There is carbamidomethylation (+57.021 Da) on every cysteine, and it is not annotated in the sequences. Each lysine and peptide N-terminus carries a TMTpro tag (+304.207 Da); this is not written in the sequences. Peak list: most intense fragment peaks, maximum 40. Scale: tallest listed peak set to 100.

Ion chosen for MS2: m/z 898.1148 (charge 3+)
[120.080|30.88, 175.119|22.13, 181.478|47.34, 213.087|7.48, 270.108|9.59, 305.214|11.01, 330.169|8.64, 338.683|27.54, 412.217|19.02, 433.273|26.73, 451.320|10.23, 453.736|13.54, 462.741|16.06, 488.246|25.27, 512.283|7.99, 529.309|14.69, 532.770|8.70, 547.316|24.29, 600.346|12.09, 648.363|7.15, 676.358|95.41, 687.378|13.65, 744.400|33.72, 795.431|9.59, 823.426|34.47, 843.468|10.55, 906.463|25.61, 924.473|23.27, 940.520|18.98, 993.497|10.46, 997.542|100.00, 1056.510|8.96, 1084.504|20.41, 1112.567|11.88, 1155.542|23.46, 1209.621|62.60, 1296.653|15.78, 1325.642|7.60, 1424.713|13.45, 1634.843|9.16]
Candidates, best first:
1. QNEFTCALGASPDGPVGSAGPTVR, 99%
Modified residues: only the fixed ones | Elemental formula: C108[13C]7H183N31[15N]2O39S | Calculated mass: 2691.3247 Da | Error: -0.8 ppm | Intensity explained: 80% | Taxon: Mus musculus | Precursor neutral mass: 2691.323 Da
Assignments: y1 (175.12), y5 (529.31), y6 (600.35), y7 (687.38), y8 (744.40), y9 (843.47), y10 (940.52), y11 (997.54), y12 (1112.57), y13 (1209.62), y14 (1296.65), y16 (1424.71), b1 (433.27), b2 (547.32), b3 (676.36), b4 (823.43), b5 (924.47), b6 (1084.50), b7 (1155.54), b9 (1325.64), y5-NH3 (512.28), b5-H2O (906.46), a3 (648.36), a4 (795.43), a6 (1056.51), internal-PD (213.09), internal-PDG (270.11), internal-PVGSA (412.22), F immonium (120.08), whole tag (305.21)

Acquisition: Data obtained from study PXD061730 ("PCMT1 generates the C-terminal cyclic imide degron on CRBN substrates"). The study's record names Homo sapiens and Mus musculus. The sample: run type: fraction series; material: hippocampus; tmt channels: wild type and Crbn knockout mice (4 each); fraction: 4. Cleavage enzyme: trypsin. How were the spectra acquired? On Orbitrap Eclipse, using HCD.